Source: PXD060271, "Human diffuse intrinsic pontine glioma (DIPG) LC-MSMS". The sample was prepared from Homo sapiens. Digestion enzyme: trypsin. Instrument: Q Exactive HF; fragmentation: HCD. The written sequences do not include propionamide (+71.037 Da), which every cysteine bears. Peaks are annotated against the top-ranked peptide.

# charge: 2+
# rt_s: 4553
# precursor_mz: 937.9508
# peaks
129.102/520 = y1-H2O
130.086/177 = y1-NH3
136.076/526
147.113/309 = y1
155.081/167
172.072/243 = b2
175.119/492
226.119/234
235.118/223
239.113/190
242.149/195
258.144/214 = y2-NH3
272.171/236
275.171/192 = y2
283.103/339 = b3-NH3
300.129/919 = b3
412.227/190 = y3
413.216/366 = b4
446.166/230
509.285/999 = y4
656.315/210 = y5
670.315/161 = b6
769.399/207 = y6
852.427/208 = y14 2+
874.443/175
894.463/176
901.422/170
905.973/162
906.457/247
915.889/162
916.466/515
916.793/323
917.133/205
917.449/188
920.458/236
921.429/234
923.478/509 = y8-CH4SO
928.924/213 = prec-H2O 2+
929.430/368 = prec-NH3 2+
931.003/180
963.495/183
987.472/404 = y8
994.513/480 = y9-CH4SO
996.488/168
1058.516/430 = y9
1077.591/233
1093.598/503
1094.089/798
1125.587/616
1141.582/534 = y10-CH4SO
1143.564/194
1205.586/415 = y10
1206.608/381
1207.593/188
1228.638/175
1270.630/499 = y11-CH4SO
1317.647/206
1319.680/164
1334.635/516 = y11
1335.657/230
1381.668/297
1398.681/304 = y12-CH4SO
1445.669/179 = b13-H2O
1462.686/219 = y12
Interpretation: GNQLQEFAAM(+15.99)LM(+15.99)PHQK 99%
Elemental formula: C80H127N23O25S2
Calculated monoisotopic mass: 1873.8815 Da
Precursor mass error: +3.0 ppm
Backbone bonds with an ion: 13 of 15
Species: Homo sapiens
Stretches of unproven order: G1-N2, A9-M10